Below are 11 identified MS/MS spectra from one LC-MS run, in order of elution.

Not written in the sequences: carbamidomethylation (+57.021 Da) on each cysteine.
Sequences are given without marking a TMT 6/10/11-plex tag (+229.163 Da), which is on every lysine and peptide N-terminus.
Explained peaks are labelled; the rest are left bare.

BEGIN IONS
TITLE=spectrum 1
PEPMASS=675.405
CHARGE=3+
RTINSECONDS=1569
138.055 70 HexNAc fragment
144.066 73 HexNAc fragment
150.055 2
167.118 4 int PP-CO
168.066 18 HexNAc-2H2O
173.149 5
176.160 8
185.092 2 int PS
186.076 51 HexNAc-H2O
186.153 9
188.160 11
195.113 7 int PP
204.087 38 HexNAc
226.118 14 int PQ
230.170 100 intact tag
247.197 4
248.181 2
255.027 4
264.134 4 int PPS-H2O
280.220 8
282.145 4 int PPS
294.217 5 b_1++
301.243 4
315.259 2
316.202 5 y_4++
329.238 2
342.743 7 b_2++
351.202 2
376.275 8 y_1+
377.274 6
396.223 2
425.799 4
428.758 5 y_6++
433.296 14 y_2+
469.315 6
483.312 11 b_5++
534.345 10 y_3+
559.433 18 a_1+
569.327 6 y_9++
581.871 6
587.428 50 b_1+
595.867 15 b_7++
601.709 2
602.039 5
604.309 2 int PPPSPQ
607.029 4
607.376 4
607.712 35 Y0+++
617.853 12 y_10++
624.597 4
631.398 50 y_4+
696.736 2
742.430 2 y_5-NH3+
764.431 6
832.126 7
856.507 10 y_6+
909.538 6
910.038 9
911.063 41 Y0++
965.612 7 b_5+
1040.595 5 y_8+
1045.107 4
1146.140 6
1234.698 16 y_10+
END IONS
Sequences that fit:
* KPPPSPQPTGK plus O-linked sugar of composition HexNAc1 (+203.079 Da), site not determined (very likely)
Observed mass: 2023.193 Da

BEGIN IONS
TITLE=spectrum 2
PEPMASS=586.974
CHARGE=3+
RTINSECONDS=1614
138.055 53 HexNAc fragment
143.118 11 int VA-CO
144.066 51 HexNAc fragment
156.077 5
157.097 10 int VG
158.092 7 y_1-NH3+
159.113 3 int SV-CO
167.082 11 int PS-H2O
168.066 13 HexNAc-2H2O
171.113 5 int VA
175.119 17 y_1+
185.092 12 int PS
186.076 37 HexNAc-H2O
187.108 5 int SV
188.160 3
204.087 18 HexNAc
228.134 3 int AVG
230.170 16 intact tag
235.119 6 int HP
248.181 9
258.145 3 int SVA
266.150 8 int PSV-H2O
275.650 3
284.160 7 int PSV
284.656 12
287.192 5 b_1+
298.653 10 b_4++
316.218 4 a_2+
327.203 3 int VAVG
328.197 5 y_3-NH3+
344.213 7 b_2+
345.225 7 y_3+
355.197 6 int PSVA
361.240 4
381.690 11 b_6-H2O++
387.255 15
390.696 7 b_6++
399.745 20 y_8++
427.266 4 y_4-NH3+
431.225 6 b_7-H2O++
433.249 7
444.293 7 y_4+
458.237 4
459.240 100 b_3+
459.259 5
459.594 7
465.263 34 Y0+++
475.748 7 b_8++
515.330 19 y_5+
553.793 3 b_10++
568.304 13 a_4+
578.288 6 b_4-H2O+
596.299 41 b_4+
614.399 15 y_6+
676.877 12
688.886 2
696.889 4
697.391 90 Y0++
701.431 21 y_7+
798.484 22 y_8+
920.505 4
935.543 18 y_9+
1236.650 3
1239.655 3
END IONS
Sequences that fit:
* GGDHPS[Glycan:O-HexNAc1Hex1]VAVGIR (very likely)
Species: Homo sapiens
Observed mass: 1757.900 Da
Stretches of unproven order: none

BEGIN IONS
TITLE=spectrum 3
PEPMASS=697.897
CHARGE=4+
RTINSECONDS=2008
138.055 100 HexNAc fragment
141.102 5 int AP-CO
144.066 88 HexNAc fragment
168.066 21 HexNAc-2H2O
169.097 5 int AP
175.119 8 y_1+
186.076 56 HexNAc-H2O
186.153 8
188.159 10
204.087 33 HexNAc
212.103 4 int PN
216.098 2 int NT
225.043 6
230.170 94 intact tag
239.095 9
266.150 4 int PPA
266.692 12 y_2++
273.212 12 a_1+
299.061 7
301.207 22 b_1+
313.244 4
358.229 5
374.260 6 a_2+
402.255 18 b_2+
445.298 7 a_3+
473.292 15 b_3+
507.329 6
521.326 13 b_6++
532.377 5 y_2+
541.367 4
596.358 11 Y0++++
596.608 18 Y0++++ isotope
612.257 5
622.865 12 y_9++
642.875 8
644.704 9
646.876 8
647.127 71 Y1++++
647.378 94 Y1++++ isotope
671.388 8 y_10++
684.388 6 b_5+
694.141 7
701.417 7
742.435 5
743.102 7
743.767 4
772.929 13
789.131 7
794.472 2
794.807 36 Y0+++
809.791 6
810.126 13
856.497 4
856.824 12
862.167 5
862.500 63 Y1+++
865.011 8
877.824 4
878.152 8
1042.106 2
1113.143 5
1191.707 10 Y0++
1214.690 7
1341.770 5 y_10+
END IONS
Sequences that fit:
* ATAPNKPPALSNTEKR with O-linked sugar of composition HexNAc2 (+406.159 Da) (unlocalised) (very likely)
Observed mass: 2787.559 Da

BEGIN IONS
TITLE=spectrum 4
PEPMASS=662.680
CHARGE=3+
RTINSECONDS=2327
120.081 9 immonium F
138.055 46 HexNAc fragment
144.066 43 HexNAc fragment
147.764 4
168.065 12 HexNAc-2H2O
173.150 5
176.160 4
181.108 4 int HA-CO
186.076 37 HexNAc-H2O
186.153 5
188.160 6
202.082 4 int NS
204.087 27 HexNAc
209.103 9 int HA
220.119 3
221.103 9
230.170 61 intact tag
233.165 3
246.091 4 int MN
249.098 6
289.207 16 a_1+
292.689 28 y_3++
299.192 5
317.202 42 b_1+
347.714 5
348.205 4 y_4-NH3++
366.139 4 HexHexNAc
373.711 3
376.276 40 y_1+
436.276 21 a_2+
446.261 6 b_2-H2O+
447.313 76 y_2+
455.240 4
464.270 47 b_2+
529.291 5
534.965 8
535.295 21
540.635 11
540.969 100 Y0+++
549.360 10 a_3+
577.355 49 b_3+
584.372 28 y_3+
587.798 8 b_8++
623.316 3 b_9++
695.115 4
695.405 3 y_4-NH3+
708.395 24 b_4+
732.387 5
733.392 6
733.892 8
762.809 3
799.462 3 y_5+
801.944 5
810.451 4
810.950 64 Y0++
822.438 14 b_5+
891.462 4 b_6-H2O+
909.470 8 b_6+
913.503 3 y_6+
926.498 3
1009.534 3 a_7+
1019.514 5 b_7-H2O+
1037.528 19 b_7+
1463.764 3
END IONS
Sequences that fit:
* SFLMNSQHAK with O-linked sugar of composition HexNAc1Hex1 (+365.132 Da) (unlocalised) (very likely)
Observed mass: 1985.018 Da

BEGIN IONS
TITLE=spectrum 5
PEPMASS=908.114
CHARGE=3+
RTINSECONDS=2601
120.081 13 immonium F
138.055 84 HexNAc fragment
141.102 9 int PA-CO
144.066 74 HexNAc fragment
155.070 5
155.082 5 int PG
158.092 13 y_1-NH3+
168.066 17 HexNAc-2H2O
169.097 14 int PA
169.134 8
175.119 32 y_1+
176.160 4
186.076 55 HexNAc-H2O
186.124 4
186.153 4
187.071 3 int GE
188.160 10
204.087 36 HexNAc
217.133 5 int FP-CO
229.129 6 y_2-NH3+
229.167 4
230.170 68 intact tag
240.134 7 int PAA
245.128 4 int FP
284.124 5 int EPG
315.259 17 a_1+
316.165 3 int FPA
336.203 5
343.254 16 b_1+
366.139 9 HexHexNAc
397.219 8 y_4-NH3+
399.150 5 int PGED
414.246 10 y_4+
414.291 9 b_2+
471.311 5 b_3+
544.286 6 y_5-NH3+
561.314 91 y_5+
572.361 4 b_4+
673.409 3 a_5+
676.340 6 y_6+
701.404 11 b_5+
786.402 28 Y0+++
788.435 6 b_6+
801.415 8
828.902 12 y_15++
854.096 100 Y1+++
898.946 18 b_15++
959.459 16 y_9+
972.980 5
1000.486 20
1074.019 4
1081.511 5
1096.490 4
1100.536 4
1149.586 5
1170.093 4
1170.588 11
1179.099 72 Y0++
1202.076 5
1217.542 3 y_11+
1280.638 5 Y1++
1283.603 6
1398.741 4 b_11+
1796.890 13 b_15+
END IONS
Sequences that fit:
* LAGTESPVREEPGEDFPAAR and O-linked sugar of composition HexNAc1Hex1 (+365.132 Da), position not fixed by the fragments (very likely)
Observed mass: 2721.320 Da

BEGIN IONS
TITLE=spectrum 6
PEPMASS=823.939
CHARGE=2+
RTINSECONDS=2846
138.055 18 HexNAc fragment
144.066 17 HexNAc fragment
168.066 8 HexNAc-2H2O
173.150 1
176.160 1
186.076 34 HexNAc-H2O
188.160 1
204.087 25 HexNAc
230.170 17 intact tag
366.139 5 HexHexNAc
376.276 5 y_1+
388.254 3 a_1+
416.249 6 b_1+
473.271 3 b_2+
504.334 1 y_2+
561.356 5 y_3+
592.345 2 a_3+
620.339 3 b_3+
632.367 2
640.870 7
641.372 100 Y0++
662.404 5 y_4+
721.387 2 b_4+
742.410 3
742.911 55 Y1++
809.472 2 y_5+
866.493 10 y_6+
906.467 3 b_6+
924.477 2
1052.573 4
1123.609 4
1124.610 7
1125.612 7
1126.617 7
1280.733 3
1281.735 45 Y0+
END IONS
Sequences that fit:
* WGFT[Glycan:O-HexNAc1Hex1]GQK (very likely)
Species: Homo sapiens
Observed mass: 1645.863 Da
Stretches of unproven order: none

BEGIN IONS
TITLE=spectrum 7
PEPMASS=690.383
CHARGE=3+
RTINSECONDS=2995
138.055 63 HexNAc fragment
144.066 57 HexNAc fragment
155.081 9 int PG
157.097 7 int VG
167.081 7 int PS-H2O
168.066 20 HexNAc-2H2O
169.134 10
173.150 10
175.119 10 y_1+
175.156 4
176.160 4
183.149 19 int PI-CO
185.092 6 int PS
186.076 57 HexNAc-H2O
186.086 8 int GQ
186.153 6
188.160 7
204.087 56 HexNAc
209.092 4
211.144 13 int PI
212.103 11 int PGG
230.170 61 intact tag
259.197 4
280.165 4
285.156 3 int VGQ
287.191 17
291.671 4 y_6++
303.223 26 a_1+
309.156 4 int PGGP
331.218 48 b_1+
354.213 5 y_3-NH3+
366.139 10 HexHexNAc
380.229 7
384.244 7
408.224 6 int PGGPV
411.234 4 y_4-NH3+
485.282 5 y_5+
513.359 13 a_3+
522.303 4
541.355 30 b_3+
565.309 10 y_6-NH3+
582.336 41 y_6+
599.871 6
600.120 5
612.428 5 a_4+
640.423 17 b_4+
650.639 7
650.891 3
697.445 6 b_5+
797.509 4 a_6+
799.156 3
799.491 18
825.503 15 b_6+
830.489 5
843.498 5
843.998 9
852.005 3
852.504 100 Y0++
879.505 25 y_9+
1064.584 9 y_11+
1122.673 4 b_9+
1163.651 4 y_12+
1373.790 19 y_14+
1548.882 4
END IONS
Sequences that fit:
* TPIVGQPSIPGGPVR with O-linked sugar of composition HexNAc1Hex1 (+365.132 Da) (unlocalised) (very likely)
Observed mass: 2068.127 Da

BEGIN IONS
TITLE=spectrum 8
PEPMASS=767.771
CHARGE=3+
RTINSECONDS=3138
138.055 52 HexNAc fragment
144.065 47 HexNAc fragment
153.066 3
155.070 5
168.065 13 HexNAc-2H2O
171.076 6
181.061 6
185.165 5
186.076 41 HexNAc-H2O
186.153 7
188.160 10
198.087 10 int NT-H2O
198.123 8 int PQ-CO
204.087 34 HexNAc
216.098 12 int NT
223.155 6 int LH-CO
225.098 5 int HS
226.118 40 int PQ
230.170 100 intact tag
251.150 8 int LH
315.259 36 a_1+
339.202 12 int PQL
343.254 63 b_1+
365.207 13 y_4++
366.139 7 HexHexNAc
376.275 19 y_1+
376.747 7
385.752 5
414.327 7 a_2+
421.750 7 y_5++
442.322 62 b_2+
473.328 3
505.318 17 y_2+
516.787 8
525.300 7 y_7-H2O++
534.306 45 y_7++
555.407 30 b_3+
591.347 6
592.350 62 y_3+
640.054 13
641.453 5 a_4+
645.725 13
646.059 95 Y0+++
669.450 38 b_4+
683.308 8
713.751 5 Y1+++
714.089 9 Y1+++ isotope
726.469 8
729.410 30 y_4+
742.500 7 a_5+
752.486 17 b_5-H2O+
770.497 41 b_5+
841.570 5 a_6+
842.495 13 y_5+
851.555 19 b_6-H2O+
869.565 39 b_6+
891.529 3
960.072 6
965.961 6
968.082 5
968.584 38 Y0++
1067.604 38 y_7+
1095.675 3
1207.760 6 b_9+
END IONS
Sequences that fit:
* IVINTVPQLHSEK with O-linked sugar of composition HexNAc1Hex1 (+365.132 Da) (unlocalised) (very likely)
Observed mass: 2300.291 Da

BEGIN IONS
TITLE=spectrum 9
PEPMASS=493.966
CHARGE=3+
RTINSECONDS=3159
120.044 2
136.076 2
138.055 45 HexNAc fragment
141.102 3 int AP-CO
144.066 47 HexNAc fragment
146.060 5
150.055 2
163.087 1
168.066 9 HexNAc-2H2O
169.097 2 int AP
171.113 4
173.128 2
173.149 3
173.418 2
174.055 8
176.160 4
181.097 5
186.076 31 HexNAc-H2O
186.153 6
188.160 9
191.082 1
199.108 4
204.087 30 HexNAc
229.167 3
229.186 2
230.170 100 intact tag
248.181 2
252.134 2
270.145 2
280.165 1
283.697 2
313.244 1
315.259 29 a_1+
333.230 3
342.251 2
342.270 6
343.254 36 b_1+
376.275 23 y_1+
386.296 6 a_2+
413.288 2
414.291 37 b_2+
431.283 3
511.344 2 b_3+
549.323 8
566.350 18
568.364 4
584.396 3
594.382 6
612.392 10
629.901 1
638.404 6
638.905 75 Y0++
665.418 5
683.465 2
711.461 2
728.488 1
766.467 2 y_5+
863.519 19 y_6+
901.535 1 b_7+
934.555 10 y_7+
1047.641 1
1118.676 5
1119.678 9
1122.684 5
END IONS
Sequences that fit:
* LAPFS[Glycan:O-HexNAc1]GVK (very likely)
Species: Homo sapiens
Observed mass: 1478.876 Da
Stretches of unproven order: F4-V7

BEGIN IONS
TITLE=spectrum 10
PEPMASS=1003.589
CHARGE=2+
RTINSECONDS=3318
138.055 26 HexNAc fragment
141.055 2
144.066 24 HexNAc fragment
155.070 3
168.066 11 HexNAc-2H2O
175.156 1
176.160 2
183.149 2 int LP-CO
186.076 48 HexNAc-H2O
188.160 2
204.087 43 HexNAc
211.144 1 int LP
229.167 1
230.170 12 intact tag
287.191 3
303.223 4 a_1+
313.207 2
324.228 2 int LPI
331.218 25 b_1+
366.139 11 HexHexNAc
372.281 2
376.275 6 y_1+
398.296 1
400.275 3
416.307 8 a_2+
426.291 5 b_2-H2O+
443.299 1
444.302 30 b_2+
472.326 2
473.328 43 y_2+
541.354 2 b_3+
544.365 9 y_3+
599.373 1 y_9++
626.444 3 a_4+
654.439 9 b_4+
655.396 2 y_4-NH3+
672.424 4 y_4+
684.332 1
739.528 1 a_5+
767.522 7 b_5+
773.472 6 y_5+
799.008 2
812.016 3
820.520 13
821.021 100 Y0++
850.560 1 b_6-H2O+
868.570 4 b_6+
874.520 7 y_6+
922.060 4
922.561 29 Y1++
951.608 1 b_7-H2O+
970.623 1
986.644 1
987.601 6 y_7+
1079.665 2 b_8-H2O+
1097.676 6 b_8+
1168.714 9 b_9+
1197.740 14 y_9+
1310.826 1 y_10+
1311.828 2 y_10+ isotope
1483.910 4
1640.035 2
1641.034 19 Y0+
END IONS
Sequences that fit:
* TLPILTTQAPK with O-linked sugar of composition HexNAc1Hex1 (+365.132 Da) (unlocalised) (very likely)
Observed mass: 2005.163 Da

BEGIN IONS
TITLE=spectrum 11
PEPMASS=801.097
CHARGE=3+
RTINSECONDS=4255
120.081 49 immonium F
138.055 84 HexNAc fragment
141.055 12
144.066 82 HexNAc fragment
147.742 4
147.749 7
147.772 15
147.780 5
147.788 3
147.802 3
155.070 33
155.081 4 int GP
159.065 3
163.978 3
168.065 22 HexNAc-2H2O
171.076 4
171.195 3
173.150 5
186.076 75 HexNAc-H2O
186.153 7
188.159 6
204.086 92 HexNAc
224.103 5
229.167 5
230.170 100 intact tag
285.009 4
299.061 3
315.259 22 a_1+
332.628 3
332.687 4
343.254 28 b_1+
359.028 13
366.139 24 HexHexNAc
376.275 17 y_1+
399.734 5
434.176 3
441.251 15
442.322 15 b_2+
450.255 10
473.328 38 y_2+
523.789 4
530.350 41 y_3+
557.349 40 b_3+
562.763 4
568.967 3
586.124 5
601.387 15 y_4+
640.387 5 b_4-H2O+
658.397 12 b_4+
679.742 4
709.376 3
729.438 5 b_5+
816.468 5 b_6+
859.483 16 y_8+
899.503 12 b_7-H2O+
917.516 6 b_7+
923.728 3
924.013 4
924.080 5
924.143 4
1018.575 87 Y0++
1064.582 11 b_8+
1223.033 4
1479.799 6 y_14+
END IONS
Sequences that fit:
* LVDTASTFLGGGSAGPK with O-linked sugar of composition HexNAc1Hex1 (+365.132 Da) (unlocalised) (very likely)
Observed mass: 2400.269 Da

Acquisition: The sample originates from Homo sapiens. Sample conditions: run type: fraction series; strain: HaCaT; material: keratinocyte cell line; extract: Jacalin lectin enriched desialylated O-glycopeptides; method: TMT10plex, Orbitrap Fusion, HCD/ETD; mixed conditions: wild type, GALNT1 knockout, GALNT2 knockout, GALNT3 knockout (three clones each); fraction: high pH fraction 7. The proteins underwent trypsin digestion.